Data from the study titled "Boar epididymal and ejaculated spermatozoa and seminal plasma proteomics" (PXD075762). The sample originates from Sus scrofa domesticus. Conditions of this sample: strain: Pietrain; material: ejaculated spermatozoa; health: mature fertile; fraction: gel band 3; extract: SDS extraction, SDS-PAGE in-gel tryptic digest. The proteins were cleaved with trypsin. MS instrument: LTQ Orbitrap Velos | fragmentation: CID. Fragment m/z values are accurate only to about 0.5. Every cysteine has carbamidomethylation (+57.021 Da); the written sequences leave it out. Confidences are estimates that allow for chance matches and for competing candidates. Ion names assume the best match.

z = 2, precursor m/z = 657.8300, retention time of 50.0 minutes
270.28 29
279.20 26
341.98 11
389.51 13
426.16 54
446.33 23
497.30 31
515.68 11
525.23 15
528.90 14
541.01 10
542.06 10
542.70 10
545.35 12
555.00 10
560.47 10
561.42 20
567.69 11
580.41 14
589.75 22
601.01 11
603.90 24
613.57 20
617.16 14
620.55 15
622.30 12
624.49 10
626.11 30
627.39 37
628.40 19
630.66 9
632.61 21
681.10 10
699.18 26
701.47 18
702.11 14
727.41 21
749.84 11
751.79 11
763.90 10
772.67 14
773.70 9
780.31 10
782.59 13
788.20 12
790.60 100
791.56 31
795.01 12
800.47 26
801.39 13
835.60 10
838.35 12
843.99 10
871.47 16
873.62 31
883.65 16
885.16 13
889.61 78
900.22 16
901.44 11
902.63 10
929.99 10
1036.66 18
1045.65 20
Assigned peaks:
270.28 → y2-H2O
279.20 → b2
426.16 → b3
446.33 → y4
497.30 → a4
525.23 → b4
545.35 → y5
632.61 → y6
790.60 → y8
791.56 → y8 iso1
889.61 → y9
1036.66 → y10
Putative peptide: M(ox)MFVGTSVGTIR
Conf.: very likely, 85%
Competing matches: MM(ox)FVGTSVGTIR, long shot, 15%
The site of the modification is ambiguous.
Elemental formula: C56H95N15O17S2
Precursor error: -1.3 ppm
Intensity explained: 36%
Bond coverage: 6 of 11
Observed mass: 1313.645 Da
Order not fixed by the main ion series: M1-M2, G5-T6, G9-R12